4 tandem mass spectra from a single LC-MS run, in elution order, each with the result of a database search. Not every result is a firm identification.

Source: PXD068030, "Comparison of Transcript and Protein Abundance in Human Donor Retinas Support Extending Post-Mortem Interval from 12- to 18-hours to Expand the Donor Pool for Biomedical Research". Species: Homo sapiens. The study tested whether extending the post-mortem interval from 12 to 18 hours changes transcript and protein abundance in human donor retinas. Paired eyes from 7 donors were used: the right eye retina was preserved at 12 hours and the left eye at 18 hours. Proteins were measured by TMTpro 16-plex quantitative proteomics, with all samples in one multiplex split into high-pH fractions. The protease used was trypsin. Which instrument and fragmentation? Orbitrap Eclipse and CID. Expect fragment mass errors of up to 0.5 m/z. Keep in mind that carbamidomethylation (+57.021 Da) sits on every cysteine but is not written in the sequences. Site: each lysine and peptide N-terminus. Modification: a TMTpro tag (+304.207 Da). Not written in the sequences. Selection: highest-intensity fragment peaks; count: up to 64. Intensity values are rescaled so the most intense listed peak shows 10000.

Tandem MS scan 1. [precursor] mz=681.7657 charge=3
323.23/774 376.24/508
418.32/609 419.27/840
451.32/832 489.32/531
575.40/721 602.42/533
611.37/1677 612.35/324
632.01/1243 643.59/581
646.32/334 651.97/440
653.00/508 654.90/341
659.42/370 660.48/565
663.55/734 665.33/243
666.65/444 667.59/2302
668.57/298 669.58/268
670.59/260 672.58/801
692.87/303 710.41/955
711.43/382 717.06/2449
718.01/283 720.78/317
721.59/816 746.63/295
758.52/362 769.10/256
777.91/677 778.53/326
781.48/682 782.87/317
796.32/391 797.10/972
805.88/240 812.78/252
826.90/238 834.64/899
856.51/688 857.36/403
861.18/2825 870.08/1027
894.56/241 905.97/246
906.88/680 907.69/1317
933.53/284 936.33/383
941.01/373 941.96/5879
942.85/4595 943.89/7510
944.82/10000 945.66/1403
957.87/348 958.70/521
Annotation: none
Matches: unknown

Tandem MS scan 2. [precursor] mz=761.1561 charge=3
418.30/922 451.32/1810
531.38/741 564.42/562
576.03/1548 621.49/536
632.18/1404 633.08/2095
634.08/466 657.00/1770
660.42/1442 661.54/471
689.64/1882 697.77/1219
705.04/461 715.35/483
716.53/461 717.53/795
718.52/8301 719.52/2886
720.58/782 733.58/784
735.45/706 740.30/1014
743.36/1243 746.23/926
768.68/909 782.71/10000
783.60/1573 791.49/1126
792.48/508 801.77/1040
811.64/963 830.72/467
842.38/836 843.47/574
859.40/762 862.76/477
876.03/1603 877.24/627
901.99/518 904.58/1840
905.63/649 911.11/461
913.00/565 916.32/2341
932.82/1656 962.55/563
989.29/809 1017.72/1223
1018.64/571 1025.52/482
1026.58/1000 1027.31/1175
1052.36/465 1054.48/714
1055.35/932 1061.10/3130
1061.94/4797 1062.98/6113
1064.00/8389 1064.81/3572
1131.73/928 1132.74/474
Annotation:
mz,ion
451.32,y1
564.42,y2
621.49,y3
718.52,y4
576.03,y5 2+
633.08,y6 2+
689.64,y7 2+
746.23,y8 2+
811.64,y9 2+
876.03,y10 2+
932.82,y11 2+
418.30,b1
531.38,b2
660.42,b3
791.49,b4
904.58,b5
1017.72,b6
1131.73,b7
782.71,b8 2+
916.32,b11 2+
661.54,b3 isotope
719.52,y4 isotope
792.48,b4 isotope
905.63,b5 isotope
1018.64,b6 isotope
1132.74,b7 isotope
Matches:
1) LLEMILNKPGLK, 99%
Mass error: +1.7 ppm

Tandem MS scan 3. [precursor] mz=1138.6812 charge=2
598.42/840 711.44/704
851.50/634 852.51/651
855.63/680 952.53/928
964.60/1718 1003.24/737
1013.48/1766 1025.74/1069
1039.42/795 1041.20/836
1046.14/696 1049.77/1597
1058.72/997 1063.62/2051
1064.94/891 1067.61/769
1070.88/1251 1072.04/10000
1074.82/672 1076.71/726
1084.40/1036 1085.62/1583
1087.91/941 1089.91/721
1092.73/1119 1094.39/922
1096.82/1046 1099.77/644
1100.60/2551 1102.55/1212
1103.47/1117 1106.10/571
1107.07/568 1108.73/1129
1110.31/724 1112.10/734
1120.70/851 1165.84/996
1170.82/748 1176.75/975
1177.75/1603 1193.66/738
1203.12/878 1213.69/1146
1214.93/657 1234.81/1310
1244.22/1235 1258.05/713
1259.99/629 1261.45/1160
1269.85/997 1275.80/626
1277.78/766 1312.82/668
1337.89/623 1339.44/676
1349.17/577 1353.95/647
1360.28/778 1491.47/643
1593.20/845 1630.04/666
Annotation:
mz,ion
598.42,y2
711.44,y3
1013.48,y7
1100.60,y8
1213.69,y9
1312.82,y10
851.50,b5
964.60,b6
1063.62,b7
1176.75,b8
Matches:
1) TLFANIVLSGGSTLFK, 90%
Mass error: +1.8 ppm

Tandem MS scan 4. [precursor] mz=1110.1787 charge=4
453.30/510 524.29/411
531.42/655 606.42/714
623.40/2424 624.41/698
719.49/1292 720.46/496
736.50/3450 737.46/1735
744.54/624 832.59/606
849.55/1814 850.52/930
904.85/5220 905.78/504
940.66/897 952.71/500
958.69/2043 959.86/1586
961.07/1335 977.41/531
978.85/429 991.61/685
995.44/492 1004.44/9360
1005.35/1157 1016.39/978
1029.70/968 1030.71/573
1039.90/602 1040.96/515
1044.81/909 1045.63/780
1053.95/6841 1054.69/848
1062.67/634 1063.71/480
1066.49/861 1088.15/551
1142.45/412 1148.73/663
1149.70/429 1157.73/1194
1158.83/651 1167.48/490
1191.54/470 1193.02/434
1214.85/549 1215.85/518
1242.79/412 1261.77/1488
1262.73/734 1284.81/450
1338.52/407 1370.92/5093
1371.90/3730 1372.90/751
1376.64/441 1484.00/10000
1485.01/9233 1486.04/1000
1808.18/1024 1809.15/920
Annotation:
mz,ion
744.54,b5
958.69,b7
1029.70,b8
1214.85,b10
1370.92,b12
1484.00,b13
1808.18,b16
904.85,b16 2+
1004.44,b18 2+
1053.95,b19 2+
940.66,b7-H2O
1044.81,b19-H2O 2+
1157.73,b9 or b21-H2O 2+
959.86,b7 isotope
1030.71,b8 isotope
1215.85,b10 isotope
1371.90,b12 isotope
1485.01,b13 isotope
1809.15,b16 isotope
Matches:
1) LLGGVTIAQGGVLPNIQAVLLPKKTSAT[Phospho]VGPK, 60%
2) LLGGVTIAQGGVLPNIQAVLLPKKTS[Phospho]ATVGPK, 15%
3) LLGGVTIAQGGVLPNIQAVLLPKKT[Phospho]SATVGPK, 10%
The fragments leave the site open.